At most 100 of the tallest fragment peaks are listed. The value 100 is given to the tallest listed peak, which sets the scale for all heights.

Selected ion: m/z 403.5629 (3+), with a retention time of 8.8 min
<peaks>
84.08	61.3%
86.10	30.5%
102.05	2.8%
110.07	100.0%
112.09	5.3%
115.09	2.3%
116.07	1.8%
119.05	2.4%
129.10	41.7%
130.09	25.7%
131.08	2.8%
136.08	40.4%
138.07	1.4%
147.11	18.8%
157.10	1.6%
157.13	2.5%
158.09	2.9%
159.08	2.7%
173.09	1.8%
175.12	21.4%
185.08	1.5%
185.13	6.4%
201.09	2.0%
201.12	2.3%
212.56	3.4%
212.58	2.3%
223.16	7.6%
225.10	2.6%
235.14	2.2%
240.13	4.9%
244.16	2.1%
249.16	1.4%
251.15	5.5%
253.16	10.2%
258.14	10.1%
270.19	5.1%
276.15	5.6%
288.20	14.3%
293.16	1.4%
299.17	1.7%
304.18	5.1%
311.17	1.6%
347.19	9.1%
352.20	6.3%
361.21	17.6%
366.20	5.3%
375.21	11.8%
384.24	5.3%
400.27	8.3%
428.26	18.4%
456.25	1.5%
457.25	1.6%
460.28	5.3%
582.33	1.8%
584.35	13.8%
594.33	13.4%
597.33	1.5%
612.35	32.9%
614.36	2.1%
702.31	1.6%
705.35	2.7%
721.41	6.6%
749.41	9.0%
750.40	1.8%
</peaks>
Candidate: IRGTPSHIAEK
Estimated probability: 0.99
Calculated mass: 1207.6673 Da
Precursor error: -0.4 ppm
Bonds covered: 7 of 10
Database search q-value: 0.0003
Protein: DUF4167 domain-containing protein (HYPDE_41738, N0BIS3)
Precursor neutral mass: 1207.667 Da
Residues the ladder does not order: I1-R2, G3-T4, P5-S6
Marked peaks: y1 at 147.11 | y2 at 276.15 | y3 at 347.19 | y4 at 460.28 | y5 at 597.33 | y5++ at 299.17 | b2 at 270.19 | b4 at 428.26 | b6 at 612.35 | b7 at 749.41 | b7++ at 375.21 | y1-H2O at 129.10 | y1-NH3 at 130.09 | y2-H2O at 258.14 | b2-NH3 at 253.16 | b6-H2O at 594.33 | b7-H2O++ at 366.20 | a4 at 400.27 | a6 at 584.35 | a7 at 721.41 | internal GT-CO at 131.08 | internal IA-CO at 157.13 | internal GT at 159.08 | internal AE-CO at 173.09 | internal IA at 185.13 | internal AE at 201.09 | internal HI-CO at 223.16 | internal SH at 225.10 | internal HI at 251.15 | imm. K-NH3 at 84.08 | imm. L/I at 86.10 | imm. E at 102.05 | imm. H at 110.07 | imm. R-NH3 at 112.09

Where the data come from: This one is from Hyphomicrobium sp. MC8b. The sample: strain: MC8b; material: cells; medium: mineral minimal medium; time: exponential phase; genome: PRJEB40967. Proteolysis was carried out with trypsin. Recorded on Q Exactive HF.